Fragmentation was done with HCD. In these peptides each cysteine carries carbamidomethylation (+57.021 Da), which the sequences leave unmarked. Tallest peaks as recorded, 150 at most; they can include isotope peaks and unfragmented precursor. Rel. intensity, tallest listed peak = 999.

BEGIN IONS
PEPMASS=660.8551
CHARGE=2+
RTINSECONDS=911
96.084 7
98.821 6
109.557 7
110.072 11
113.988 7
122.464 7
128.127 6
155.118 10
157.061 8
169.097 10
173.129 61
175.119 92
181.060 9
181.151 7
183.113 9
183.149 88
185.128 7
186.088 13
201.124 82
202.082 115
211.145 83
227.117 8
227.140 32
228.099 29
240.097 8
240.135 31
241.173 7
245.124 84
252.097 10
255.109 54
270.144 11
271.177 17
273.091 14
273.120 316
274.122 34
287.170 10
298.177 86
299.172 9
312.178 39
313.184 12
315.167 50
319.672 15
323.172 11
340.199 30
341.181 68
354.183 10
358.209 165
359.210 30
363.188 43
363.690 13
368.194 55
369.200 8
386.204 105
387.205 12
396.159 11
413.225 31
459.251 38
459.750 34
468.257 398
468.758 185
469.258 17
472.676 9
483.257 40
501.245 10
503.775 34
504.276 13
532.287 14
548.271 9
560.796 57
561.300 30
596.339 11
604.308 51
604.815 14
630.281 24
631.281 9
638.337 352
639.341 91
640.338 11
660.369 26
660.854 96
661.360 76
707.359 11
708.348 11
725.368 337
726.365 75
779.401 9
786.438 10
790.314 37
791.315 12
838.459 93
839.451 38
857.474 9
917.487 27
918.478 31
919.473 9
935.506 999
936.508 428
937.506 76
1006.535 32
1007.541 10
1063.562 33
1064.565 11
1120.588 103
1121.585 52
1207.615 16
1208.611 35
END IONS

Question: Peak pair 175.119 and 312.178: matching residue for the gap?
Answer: The gap equals 137.059 and corresponds to histidine (H), which has a residue mass of 137.059.

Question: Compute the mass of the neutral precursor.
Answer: Using (m/z − 1.00728) × 2, the mass is 1319.696 Da.

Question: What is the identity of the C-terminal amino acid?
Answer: The residue is arginine (R).

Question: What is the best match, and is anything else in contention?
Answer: LSGGAPLSPQTHR, near certain

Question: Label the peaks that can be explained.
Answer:
m/z 935.506: y(8)
m/z 936.508: y(8) M+1
m/z 468.257: y(8)++
m/z 638.337: y(5)
m/z 725.368: y(6)
m/z 273.120: internal-SGGA
m/z 468.758: y(8)++ M+1
m/z 358.209: a(5)
m/z 202.082: internal-SGG
m/z 386.204: b(5)
m/z 1120.588: y(11)
m/z 660.854: parent++
m/z 838.459: y(7)
m/z 175.119: y(1)
m/z 639.341: y(5) M+1
m/z 183.149: internal-PL-CO
m/z 298.177: internal-PLS
m/z 211.145: internal-PL
m/z 201.124: b(2)
m/z 937.506: y(8) M+2
m/z 661.360: parent++ M+1
m/z 726.365: y(6) M+1
m/z 173.129: a(2)
m/z 560.796: y(11)++
m/z 368.194: b(5)-H2O
m/z 1121.585: y(11) M+1
m/z 604.308: y(12)++
m/z 315.167: b(4)
m/z 363.188: y(6)++
m/z 483.257: b(6)
m/z 312.178: y(2)
m/z 459.251: y(8)-H2O++
m/z 503.775: y(9)++
m/z 274.122: internal-SGGA M+1
m/z 459.750: y(8)-H2O++ M+1
m/z 1063.562: y(10)
m/z 1006.535: y(9)
m/z 918.478: y(8)-NH3
m/z 240.135: b(3)-H2O
m/z 413.225: y(3)
m/z 359.210: a(5) M+1
m/z 561.300: y(11)++ M+1
m/z 917.487: y(8)-H2O
m/z 469.258: y(8)++ M+2
m/z 1207.615: y(12)
m/z 532.287: y(10)++
m/z 604.815: y(12)++ M+1
m/z 186.088: internal-GGA
m/z 363.690: y(6)++ M+1
m/z 504.276: y(9)++ M+1
m/z 313.184: y(2) M+1
m/z 387.205: b(5) M+1
m/z 1064.565: y(10) M+1
m/z 596.339: b(7)
m/z 110.072: imm. H
m/z 708.348: y(6)-NH3
m/z 707.359: y(6)-H2O
m/z 169.097: internal-AP
m/z 1007.541: y(9) M+1
m/z 354.183: y(6)-H2O++
m/z 287.170: a(4)
m/z 183.113: b(2)-H2O
m/z 919.473: y(8)-NH3 M+1
m/z 369.200: b(5)-H2O M+1

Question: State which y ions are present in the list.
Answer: y1, y2, y3, y5, y6, y7, y8, y9, y10, y11 and y12.

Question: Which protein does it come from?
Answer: Long-chain-fatty-acid--CoA ligase 4 (ACSL4, O60488), residues 440 to 452.

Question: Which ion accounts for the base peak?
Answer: The signal at m/z 935.506 is annotated y(8): the last 8 residues (PLSPQTHR), charge 1+.